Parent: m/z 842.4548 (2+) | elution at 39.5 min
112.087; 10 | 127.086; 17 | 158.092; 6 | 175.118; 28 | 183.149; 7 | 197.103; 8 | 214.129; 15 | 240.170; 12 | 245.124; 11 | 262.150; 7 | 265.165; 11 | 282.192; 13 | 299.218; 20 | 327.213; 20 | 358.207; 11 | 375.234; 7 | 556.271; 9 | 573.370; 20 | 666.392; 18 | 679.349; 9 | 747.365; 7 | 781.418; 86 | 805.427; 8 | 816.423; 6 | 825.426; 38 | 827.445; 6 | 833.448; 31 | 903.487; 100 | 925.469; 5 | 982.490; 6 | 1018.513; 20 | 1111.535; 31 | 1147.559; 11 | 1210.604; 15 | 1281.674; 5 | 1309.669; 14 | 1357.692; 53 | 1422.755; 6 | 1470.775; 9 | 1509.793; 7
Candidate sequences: {"[Carbamidomethyl]-RIPIEDGSGEVVLSR": "fairly confident, 85%", "none of these": "doubtful, 15%"}
PTMs: carbamidomethylation on the N-terminus | Molecular formula: C71H122N22O25 | Calculated monoisotopic mass: 1682.8951 Da | Bonds covered: 12 of 14 | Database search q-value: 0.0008 | Neutral mass: 1682.895 Da
What each peak is: 112.087 imm R-NH3, 158.092 y1-NH3, 175.118 y1, 214.129 b1, 245.124 y2-NH3, 262.150 y2, 299.218 a2, 327.213 b2, 358.207 y3-NH3, 375.234 y3, 556.271 b10^2, 573.370 y5, 666.392 b5, 679.349 y13^2, 781.418 b6, 833.448 precursor-H2O^2, 903.487 y9, 925.469 b8, 982.490 b9, 1018.513 y10, 1111.535 b10, 1147.559 y11, 1210.604 b11, 1281.674 a12, 1309.669 b12, 1357.692 y13, 1422.755 b13, 1470.775 y14, 1509.793 b14

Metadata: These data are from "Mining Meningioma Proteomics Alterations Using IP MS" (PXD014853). organism=Homo sapiens. Experimental condition: material: brain tumor tissue lysate; treatment: immunoprecipitation with anti-ANXA2 antibody; extract: ANXA2 immunoprecipitate, SDS-PAGE separated. Digestion was done with trypsin. Setup: Q Exactive, HCD.